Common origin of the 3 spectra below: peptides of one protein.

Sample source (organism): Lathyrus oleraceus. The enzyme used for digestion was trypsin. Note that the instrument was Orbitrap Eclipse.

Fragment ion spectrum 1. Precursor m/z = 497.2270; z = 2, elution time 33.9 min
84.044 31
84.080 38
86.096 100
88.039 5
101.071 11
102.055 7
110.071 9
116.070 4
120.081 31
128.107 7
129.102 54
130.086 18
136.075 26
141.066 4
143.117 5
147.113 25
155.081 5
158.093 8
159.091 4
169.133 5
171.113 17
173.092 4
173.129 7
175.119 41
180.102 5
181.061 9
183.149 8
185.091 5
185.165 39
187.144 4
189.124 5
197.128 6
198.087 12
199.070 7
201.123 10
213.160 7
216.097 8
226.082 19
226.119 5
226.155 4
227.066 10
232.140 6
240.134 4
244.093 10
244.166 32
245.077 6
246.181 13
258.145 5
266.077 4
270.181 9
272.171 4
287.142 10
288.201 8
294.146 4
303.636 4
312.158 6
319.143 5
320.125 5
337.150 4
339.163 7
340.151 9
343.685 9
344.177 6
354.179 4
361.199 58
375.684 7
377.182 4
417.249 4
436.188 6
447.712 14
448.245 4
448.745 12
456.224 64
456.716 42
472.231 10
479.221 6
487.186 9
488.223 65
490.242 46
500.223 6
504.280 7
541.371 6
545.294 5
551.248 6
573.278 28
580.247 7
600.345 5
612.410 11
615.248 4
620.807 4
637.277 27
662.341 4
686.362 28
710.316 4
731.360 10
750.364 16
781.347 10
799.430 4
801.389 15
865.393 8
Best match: QDLM(ox)EWR - 0.99
Labelled peaks:
175.12  y1
361.20  y2
490.24  y3
637.28  y4
319.14  y4^2
750.36  y5
375.68  y5^2
865.39  y6
244.09  b2
158.09  y1-17
344.18  y2-17
472.23  y3-18
573.28  y4-64
287.14  y4-64^2
686.36  y5-64
343.69  y5-64^2
801.39  y6-64
226.08  b2-18
227.07  b2-17
339.16  b3-18
340.15  b3-17
487.19  b4-17
615.25  b5-18
101.07  a1
216.10  a2
488.22  p-18^2
84.04  imm E-18
86.10  imm L/I
88.04  imm D
102.06  imm E
159.09  imm W

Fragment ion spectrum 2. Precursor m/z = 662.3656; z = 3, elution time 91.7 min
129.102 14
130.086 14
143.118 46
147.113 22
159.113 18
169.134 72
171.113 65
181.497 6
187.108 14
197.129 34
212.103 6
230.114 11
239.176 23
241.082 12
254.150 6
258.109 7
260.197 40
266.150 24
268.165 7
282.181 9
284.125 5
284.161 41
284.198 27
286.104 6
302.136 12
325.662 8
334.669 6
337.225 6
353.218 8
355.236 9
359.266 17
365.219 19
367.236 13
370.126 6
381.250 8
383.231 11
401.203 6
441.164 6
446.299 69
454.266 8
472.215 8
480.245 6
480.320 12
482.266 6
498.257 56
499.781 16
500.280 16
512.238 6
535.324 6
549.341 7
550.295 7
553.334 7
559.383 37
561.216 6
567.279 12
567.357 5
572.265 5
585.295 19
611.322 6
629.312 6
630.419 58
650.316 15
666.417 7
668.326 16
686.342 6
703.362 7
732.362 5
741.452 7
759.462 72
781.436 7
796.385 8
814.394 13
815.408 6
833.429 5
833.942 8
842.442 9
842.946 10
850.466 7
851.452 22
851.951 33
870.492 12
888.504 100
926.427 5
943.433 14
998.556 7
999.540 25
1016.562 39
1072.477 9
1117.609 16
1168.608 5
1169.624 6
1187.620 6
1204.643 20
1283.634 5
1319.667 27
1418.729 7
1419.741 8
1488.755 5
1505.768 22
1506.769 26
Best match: VAIPVSVDSTQEEALSVLK - 0.99
Labelled peaks:
147.11  y1
260.20  y2
359.27  y3
446.30  y4
559.38  y5
630.42  y6
759.46  y7
888.50  y8
1016.56  y9
1117.61  y10
1204.64  y11
1319.67  y12
1418.73  y13
1505.77  y14
851.45  y16^2
171.11  b2
284.20  b3
381.25  b4
480.32  b5
567.36  b6
666.42  b7
129.10  y1-18
130.09  y1-17
741.45  y7-18
870.49  y8-18
998.56  y9-18
999.54  y9-17
499.78  y9-18^2
1187.62  y11-17
1488.76  y14-17
842.44  y16-18^2
842.95  y16-17^2
549.34  b6-18
850.47  b9-18
143.12  a2
159.11  int VS-28
169.13  int PV-28
187.11  int VS
197.13  int PV
212.10  int TQ-18
230.11  int TQ
258.11  int QE
266.15  int PVS-18
282.18  int AIP
284.13  int SVD-18
284.16  int PVS
302.14  int SVD
383.23  int PVSV
401.20  int VSVD
498.26  int PVSVD
500.28  y9-18^2 isotope
851.95  y16^2 isotope
1419.74  y13 isotope
1506.77  y14 isotope

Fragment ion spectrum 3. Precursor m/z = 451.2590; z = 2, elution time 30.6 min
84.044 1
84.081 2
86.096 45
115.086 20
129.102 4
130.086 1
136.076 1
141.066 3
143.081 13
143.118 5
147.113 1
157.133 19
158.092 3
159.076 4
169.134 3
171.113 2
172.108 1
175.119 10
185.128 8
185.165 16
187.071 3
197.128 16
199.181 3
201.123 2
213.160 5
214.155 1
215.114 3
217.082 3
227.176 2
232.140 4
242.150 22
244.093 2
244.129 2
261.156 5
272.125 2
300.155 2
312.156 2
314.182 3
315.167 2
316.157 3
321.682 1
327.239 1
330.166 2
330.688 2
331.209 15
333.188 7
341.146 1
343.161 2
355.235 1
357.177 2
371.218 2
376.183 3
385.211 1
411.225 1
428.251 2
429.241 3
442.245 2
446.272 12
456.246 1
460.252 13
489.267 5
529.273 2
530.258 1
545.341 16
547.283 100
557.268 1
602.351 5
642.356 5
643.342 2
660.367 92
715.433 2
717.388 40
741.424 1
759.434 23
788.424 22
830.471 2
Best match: AAVLSEVGR - 0.99
Labelled peaks:
175.12  y1
232.14  y2
331.21  y3
460.25  y4
547.28  y5
660.37  y6
330.69  y6^2
759.43  y7
830.47  y8
143.08  b2
242.15  b3
355.24  b4
158.09  y1-17
215.11  y2-17
314.18  y3-17
529.27  y5-18
530.26  y5-17
642.36  y6-18
643.34  y6-17
321.68  y6-18^2
741.42  y7-18
371.22  y7-18^2
115.09  a2
214.16  a3
327.24  a4
143.12  int AV-28
171.11  int AV
185.17  int VL-28
201.12  int LS
213.16  int VL
217.08  int SE
312.16  int LSE-18
330.17  int LSE
84.04  imm E-18
86.10  imm L/I

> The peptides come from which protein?
SLH domain-containing protein (KIW84_022914, A0A9D4YFH8, Pisum sativum).

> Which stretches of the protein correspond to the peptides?
VAIPVSVDSTQEEALSVLK (139-157), QDLMEWR (264-270), AAVLSEVGR (511-519).

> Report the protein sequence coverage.
They cover 35 of 527 residues (7%).